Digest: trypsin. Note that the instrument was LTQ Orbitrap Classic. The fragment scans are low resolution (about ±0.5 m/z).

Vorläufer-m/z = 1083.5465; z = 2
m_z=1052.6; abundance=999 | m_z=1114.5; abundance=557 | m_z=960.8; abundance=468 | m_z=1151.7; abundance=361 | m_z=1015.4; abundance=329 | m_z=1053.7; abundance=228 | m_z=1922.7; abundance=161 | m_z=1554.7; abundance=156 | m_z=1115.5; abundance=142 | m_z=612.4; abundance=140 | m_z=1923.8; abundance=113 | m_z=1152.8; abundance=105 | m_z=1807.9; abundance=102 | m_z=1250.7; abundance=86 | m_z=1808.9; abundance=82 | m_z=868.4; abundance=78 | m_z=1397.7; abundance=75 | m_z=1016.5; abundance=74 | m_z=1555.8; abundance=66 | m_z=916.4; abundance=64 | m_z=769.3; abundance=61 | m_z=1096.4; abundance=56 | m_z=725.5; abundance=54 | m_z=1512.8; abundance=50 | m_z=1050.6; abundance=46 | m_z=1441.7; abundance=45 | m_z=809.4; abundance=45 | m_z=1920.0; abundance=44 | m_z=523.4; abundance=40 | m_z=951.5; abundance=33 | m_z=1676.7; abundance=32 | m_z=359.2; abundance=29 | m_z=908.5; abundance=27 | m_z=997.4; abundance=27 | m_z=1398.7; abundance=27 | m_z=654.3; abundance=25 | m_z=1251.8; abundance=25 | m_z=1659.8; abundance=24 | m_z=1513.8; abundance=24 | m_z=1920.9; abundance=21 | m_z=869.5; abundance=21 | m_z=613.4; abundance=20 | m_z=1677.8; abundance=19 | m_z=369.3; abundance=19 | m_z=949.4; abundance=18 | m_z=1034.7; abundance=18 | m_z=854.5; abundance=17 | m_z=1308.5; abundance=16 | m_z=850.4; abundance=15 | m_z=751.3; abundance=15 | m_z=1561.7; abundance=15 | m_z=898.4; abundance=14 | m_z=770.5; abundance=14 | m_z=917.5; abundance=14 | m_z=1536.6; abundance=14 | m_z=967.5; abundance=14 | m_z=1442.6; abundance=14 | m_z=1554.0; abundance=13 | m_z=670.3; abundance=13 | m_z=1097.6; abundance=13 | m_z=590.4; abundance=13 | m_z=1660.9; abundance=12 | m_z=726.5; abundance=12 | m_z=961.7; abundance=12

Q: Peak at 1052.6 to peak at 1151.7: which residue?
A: The step is 99.1; valine (V) has residue mass 99.1 and matches it.

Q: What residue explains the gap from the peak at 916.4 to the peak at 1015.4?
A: The separation is 99.0, consistent with valine (V) at residue mass 99.1.

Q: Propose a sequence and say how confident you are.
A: VM(+15.99)PYFDFVVPTELPGVDPK (secure, 99%)

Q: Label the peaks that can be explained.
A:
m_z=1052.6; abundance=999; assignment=y10 | m_z=1114.5; abundance=557; assignment=b9 | m_z=960.8; abundance=468; assignment=y17^2 | m_z=1151.7; abundance=361; assignment=y11 | m_z=1015.4; abundance=329; assignment=b8 | m_z=1053.7; abundance=228; assignment=y10 13C | m_z=1922.7; abundance=161; assignment=b17 | m_z=1554.7; abundance=156; assignment=b13 | m_z=1115.5; abundance=142; assignment=b9 13C | m_z=612.4; abundance=140; assignment=y6 | m_z=1923.8; abundance=113; assignment=b17 13C | m_z=1152.8; abundance=105; assignment=y11 13C | m_z=1807.9; abundance=102; assignment=b16 | m_z=1250.7; abundance=86; assignment=y12 | m_z=1808.9; abundance=82; assignment=b16 13C | m_z=868.4; abundance=78; assignment=unassigned | m_z=1397.7; abundance=75; assignment=y13 | m_z=1016.5; abundance=74; assignment=b8 13C | m_z=1555.8; abundance=66; assignment=b13 13C | m_z=916.4; abundance=64; assignment=b7 | m_z=769.3; abundance=61; assignment=b6 | m_z=1096.4; abundance=56; assignment=b9-18 | m_z=725.5; abundance=54; assignment=y7 | m_z=1512.8; abundance=50; assignment=y14 | m_z=1050.6; abundance=46; assignment=unassigned | m_z=1441.7; abundance=45; assignment=b12 | m_z=809.4; abundance=45; assignment=unassigned | m_z=1920.0; abundance=44; assignment=y17 | m_z=523.4; abundance=40; assignment=unassigned | m_z=951.5; abundance=33; assignment=y17-18^2 | m_z=1676.7; abundance=32; assignment=unassigned | m_z=359.2; abundance=29; assignment=y3 | m_z=908.5; abundance=27; assignment=unassigned | m_z=997.4; abundance=27; assignment=b8-18 | m_z=1398.7; abundance=27; assignment=y13 13C | m_z=654.3; abundance=25; assignment=b5 | m_z=1251.8; abundance=25; assignment=y12 13C | m_z=1659.8; abundance=24; assignment=y15 | m_z=1513.8; abundance=24; assignment=y14 13C | m_z=1920.9; abundance=21; assignment=y17 13C | m_z=869.5; abundance=21; assignment=unassigned | m_z=613.4; abundance=20; assignment=y6 13C | m_z=1677.8; abundance=19; assignment=unassigned | m_z=369.3; abundance=19; assignment=unassigned | m_z=949.4; abundance=18; assignment=unassigned | m_z=1034.7; abundance=18; assignment=unassigned | m_z=854.5; abundance=17; assignment=y8 | m_z=1308.5; abundance=16; assignment=unassigned | m_z=850.4; abundance=15; assignment=unassigned | m_z=751.3; abundance=15; assignment=b6-18 | m_z=1561.7; abundance=15; assignment=unassigned | m_z=898.4; abundance=14; assignment=unassigned | m_z=770.5; abundance=14; assignment=b6 13C | m_z=917.5; abundance=14; assignment=b7 13C | m_z=1536.6; abundance=14; assignment=unassigned | m_z=967.5; abundance=14; assignment=unassigned | m_z=1442.6; abundance=14; assignment=b12 13C | m_z=1554.0; abundance=13; assignment=unassigned | m_z=670.3; abundance=13; assignment=unassigned | m_z=1097.6; abundance=13; assignment=b9-18 13C | m_z=590.4; abundance=13; assignment=unassigned | m_z=1660.9; abundance=12; assignment=y15 13C | m_z=726.5; abundance=12; assignment=y7 13C | m_z=961.7; abundance=12; assignment=unassigned

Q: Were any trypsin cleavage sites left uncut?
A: No missed sites.

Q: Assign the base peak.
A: At m/z 1052.6: y10, corresponding to the last 10 residues (PTELPGVDPK), charge 1+.

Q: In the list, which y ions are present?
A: y3, y6, y7, y8, y10, y11, y12, y13, y14, y15 and y17.

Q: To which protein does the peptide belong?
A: Phosphoenolpyruvate carboxykinase (ATP) (pckA, Q8A414), residues 469 to 487.